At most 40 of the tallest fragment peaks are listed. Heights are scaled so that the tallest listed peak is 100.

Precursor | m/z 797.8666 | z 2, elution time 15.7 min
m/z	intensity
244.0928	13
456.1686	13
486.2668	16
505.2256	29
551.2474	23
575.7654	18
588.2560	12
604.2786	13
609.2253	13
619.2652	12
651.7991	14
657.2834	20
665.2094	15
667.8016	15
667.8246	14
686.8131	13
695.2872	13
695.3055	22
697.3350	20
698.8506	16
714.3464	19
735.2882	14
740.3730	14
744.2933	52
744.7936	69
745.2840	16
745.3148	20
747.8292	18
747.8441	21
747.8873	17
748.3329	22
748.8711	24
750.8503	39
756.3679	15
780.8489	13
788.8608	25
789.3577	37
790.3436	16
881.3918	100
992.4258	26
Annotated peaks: 505.2256 (y9^2); 714.3464 (b6); 748.8711 (precursor-H3PO4^2); 788.8608 (precursor-H2O^2); 789.3577 (precursor-NH3^2); 881.3918 (y8); 992.4258 (y9-NH3)
Hits:
1. QLQSEQPQT[+79.9663]AAARS (prob. 35%)
2. QLQSEQPQTAAARS[+79.9663] (prob. 25%)
Positional isomers that this scan does not fully resolve.
Observed mass: 1593.719 Da

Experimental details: The material is from Homo sapiens. Sample details: strain: HEK293T; material: cell lysate; extract: TiO2 phosphopeptide enrichment. Digest: trypsin.